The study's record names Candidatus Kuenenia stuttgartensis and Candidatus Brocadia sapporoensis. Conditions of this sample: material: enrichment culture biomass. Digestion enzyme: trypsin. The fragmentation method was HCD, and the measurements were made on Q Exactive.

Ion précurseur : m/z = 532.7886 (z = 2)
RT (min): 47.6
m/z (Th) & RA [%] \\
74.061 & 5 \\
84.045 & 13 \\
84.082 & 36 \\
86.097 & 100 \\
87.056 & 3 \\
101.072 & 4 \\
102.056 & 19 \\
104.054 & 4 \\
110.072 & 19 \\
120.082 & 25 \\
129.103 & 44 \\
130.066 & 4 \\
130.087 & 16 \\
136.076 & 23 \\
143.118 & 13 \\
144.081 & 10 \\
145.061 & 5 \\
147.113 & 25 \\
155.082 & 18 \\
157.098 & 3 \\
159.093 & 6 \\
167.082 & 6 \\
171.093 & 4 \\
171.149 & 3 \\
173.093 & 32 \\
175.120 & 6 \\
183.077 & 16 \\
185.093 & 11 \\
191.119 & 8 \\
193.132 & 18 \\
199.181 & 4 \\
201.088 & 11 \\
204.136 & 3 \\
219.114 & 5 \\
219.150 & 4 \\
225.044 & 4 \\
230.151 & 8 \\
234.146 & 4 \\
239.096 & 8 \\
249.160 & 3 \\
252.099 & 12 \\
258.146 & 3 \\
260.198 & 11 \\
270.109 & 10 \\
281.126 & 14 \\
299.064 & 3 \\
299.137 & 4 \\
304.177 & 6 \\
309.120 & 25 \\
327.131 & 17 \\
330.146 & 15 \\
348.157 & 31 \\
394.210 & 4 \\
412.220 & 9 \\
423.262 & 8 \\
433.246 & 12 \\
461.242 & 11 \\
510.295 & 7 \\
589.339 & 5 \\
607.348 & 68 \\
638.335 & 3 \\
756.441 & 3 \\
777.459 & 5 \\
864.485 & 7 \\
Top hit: EASGIPSYLK (confidence 0.70) or EASGLPSYLK (confidence 0.30)
Leucine and isoleucine cannot be told apart here.
Neutral mass: 1063.563 Da
Peaks accounted for (top candidate): 84.05 E-H2O immonium; 84.08 K-NH3 immonium; 86.10 L/I immonium; 102.06 a1; 129.10 y1-H2O; 130.09 y1-NH3; 136.08 Y immonium; 145.06 int(SG); 147.11 y1; 157.10 int(PS-CO); 167.08 int(PS-H2O); 173.09 a2; 183.08 b2-H2O; 185.09 int(PS); 201.09 b2; 258.15 int(SGI); 260.20 y2; 270.11 b3-H2O; 304.18 y5++; 327.13 b4-H2O; 330.15 int(PSY-H2O); 348.16 int(PSY); 423.26 y3; 461.24 int(IPSY); 510.30 y4; 589.34 y5-H2O; 607.35 y5; 777.46 y7; 864.49 y8